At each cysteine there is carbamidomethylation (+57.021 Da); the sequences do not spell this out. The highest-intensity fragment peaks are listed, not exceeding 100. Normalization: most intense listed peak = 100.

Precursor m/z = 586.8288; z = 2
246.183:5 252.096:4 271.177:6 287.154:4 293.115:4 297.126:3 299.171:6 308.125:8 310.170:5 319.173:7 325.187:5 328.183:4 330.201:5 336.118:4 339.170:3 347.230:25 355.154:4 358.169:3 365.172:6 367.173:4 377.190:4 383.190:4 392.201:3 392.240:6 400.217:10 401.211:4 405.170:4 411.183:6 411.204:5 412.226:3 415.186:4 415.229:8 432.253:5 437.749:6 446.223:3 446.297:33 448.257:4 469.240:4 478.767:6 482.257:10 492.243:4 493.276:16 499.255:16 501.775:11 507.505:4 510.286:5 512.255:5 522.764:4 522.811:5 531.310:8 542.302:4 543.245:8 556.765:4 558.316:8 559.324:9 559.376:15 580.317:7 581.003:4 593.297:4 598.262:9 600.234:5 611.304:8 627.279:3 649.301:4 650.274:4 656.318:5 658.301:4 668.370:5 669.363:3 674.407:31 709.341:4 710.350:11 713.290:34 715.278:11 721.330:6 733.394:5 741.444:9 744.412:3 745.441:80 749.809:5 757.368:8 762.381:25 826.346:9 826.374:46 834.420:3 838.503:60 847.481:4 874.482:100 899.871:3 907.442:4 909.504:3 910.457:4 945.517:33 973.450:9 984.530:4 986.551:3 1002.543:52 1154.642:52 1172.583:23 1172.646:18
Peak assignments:
- 246.183: y2
- 347.230: y3
- 446.297: y4
- 559.376: y5
- 674.407: y6
- 745.441: y7
- 874.482: y8
- 437.749: y8(2+)
- 945.517: y9
- 1002.543: y10
- 501.775: y10(2+)
- 558.316: y11(2+)
- 299.171: b4
- 499.255: b6
- 330.201: y3-17
- 984.530: y10-18
- 709.341: b8-18
- 271.177: a4
- 1172.646: precursor
- 328.183: internal DLV
Proposed peptide: GLGAEADLVTVK
Match probability: 0.99
Lower-ranked matches: none close
Modifications: none
Elemental formula: C51H89N13O18
Theoretical neutral mass: 1171.6449 Da
Backbone bonds with an ion: 10 of 11
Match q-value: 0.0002
Source protein: Large ribosomal subunit protein bL9 (rplI, B2URE5)
Protein positions: 14-25
Precursor neutral mass: 1171.643 Da
Termini: one end was not made by the enzyme
Stretches of unproven order: V11-K12

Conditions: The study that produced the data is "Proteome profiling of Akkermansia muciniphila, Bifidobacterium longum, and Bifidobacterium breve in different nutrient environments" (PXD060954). The sample material stems from Akkermansia muciniphila ATCC BAA-835. Experimental condition: strain: ATCC BAA-835; treatment: monoculture; medium: BHI base medium; material: cell pellet; time: 24 h. Proteins were subjected to digestion with trypsin. MS/MS acquired on timsTOF Pro.